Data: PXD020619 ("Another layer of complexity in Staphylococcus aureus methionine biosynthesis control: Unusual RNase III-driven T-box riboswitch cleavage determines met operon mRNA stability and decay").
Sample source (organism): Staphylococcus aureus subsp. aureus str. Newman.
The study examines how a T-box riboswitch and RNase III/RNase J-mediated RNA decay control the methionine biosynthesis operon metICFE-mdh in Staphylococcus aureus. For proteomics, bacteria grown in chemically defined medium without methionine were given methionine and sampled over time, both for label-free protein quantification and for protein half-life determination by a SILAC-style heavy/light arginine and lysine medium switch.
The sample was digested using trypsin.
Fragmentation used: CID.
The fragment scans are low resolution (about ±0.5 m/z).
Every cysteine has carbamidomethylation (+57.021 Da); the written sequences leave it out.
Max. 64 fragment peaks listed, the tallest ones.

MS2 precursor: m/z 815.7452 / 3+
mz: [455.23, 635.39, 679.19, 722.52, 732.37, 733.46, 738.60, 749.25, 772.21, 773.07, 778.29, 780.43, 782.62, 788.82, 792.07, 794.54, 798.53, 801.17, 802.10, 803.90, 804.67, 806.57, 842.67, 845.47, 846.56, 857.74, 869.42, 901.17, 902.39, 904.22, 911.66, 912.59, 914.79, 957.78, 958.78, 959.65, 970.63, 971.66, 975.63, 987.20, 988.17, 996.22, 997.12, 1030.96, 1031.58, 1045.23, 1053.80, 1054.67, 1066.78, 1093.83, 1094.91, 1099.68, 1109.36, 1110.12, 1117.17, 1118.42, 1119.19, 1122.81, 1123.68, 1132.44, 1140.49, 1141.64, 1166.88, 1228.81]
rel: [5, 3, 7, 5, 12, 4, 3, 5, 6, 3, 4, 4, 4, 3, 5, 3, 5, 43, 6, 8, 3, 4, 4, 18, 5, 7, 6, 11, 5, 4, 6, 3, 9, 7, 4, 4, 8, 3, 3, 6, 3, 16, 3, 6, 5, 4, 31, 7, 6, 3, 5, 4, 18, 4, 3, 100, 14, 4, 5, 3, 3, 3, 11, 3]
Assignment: (+26)-IAEDYNIPFKEETFTVDFLK
Confidence: very likely, 85%
Competing matches: none found
Calculated monoisotopic mass: 2444.2151 Da; Backbone bonds with an ion: 10 of 19; Source protein: D-alanine aminotransferase (dat, P63511); Species: Staphylococcus aureus; Observed mass: 2444.214 Da
Peak identities: {"1118.42": "y18²⁺", "801.17": "y13²⁺", "1053.80": "y17²⁺", "1109.36": "y18-H2O²⁺", "845.47": "b7", "996.22": "y16²⁺", "732.37": "b6", "914.79": "y15²⁺", "970.63": "y8", "869.42": "y7", "722.52": "y6", "455.23": "b4", "846.56": "b7 isotope", "1099.68": "y9", "733.46": "b6 isotope", "971.66": "y8 isotope"}